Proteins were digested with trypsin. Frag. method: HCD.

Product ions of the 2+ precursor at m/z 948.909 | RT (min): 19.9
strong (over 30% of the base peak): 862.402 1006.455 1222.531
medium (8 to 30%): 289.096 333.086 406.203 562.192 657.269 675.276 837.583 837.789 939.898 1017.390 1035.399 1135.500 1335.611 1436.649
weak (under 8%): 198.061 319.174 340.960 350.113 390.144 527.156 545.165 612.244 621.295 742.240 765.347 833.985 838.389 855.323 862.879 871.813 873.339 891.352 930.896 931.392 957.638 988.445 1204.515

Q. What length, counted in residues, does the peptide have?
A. Its length is 19 residues.

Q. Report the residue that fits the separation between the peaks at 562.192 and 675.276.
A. Difference 113.084, in line with leucine or isoleucine (L/I) (residue mass 113.084).

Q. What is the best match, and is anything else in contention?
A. GDC[Carbamidomethyl]QTLSEGSPGSSQSGSR
Confidence: 99%
Lower-ranked matches: none found

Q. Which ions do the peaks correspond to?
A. 289.096: int C[Carbamidomethyl]Q, 319.174: y3+, 333.086: b3+, 390.144: int C[Carbamidomethyl]QT, 406.203: y4+, 545.165: b5-NH3+, 562.192: b5+, 621.295: y6+, 657.269: b6-H2O+, 675.276: b6+, 765.347: y8+, 862.402: y9+, 862.879: y17++, 873.339: b8-H2O+, 891.352: b8+, 939.898: p-H2O++, 988.445: y11-H2O+, 1006.455: y11+, 1017.390: b10-H2O+, 1035.399: b10+, 1135.500: y12+, 1204.515: y13-H2O+, 1222.531: y13+, 1335.611: y14+, 1436.649: y15+

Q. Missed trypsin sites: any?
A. No missed sites.

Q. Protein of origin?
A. E3 ubiquitin-protein ligase TRIM37 (TRIM37, O94972), residues 788 to 806.

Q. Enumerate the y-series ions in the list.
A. y3, y4, y6, y8, y9, y11, y12, y13, y14, y15 and y17.